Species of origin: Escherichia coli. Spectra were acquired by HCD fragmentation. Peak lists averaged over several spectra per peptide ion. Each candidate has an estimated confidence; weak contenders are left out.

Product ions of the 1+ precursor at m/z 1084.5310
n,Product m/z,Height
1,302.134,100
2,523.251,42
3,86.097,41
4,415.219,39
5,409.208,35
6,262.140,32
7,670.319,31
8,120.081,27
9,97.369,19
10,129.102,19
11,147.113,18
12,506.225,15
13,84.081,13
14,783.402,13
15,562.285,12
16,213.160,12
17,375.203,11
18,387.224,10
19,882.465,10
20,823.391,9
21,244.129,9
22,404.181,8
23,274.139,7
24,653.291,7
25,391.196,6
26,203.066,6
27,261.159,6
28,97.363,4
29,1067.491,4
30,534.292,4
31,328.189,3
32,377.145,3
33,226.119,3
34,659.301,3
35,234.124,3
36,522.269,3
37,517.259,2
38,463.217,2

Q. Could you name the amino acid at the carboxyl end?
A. Lysine, written K.

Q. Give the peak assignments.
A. 147.113 (y1), 262.140 (y2), 409.208 (y3), 523.251 (y4), 670.319 (y5), 783.402 (y6), 882.465 (y7), 203.066 (b2), 302.134 (b3), 415.219 (b4), 562.285 (b5), 823.391 (b7), 129.102 (y1-H2O), 244.129 (y2-H2O), 391.196 (y3-H2O), 506.225 (y4-NH3), 653.291 (y5-NH3), 659.301 (b6-NH3), 274.139 (a3), 387.224 (a4), 534.292 (a5), 213.160 (internal-VL), 261.159 (internal-LF), 328.189 (internal-DVL), 375.203 (internal-LFN), 377.145 (internal-NFN[Deamidated]), 522.269 (internal-LFNF), 84.081 (imm(K-NH3)), 86.097 (imm(L/I)), 120.081 (imm(F))

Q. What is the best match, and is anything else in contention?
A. SDVLFNFN[Deamidated]K
Certainty: 99%
Next best: -

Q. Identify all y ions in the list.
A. y1, y2, y3, y4, y5, y6 and y7.

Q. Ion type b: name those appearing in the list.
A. b2, b3, b4, b5 and b7.

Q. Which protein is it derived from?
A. Outer membrane protein A (ompA, P0A910), residues 219 to 227.

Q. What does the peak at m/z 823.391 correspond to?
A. The peak at m/z 823.391 is the ion b7, which here means the first 7 residues (SDVLFNF), charge 1+.